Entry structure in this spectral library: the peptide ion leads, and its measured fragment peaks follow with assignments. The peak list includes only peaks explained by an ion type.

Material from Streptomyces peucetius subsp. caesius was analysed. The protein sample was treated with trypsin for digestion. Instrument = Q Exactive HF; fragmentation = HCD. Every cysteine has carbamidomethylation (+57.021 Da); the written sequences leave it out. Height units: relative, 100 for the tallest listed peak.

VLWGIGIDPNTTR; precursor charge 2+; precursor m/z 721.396
159.092=54 = W immonium
175.119=11 = y1
185.165=20 = a2
201.122=4 = internal-ID-CO
213.160=10 = b2
229.118=4 = internal-ID
244.109=22 = internal-WG
286.139=7 = internal-GID
357.192=10 = internal-LWG
456.259=18 = b4
571.288=6 = y5-NH3
588.311=100 = y5
606.802=7 = y11-NH3(2+)
703.338=11 = y6
873.444=42 = y8
1043.550=22 = y10
1229.620=5 = y11
Estimated probability: 99%

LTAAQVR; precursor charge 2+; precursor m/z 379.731
72.082=7 = V immonium
74.061=8 = T immonium
84.045=4 = Q-NH3 immonium
86.097=100 = L/I immonium
101.072=5 = Q immonium
115.087=3 = internal-AA-CO
143.082=4 = internal-AA
145.097=7 = internal-TA-CO
155.081=4 = internal-TA-H2O
173.093=5 = internal-TA
175.119=14 = y1
187.144=36 = a2
197.129=14 = b2-H2O
215.139=14 = b2
268.166=4 = b3-H2O
271.141=4 = internal-AAQ
274.188=4 = y2
402.246=7 = y3
473.285=18 = y4
544.321=42 = y5
627.357=3 = y6-H2O
645.369=15 = y6
Estimated probability: 99%

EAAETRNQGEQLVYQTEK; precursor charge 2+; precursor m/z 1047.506
147.113=40 = y1
201.087=13 = b2
212.103=10 = internal-QT-H2O
230.114=8 = internal-QT
258.145=22 = y2-H2O
276.156=26 = y2
292.130=26 = internal-YQ
375.166=15 = internal-YQT-H2O
377.203=74 = y3
393.180=8 = internal-YQT
470.221=11 = b9-H2O(2+)
487.251=16 = y4-H2O
488.237=22 = y4-NH3
505.262=35 = y4
599.263=9 = b11-NH3(2+)
607.773=16 = b11(2+)
650.311=15 = y5-H2O
658.318=11 = b6
664.309=14 = b12(2+)
668.325=100 = y5
713.843=15 = b13(2+)
767.397=26 = y6
772.365=8 = b7
847.425=9 = y14(2+)
847.927=13 = y14(2+) 13C
880.475=8 = y7
900.417=8 = b8
901.424=8 = b16-NH3(2+)
1008.517=8 = y8
1038.503=20 = precursor-H2O(2+)
1039.005=40 = precursor-NH3(2+)
1086.480=25 = b10
1214.541=21 = b11
1299.625=21 = a12
1322.644=9 = y11
1327.618=41 = b12
1408.679=11 = b13-H2O
1409.671=14 = b13-NH3
1426.696=79 = b13
1572.748=10 = b14-NH3
1589.727=35 = b14
1689.811=8 = a15
1690.819=14 = a15 13C
1717.835=28 = b15
1947.873=11 = b17
Estimated probability: 90%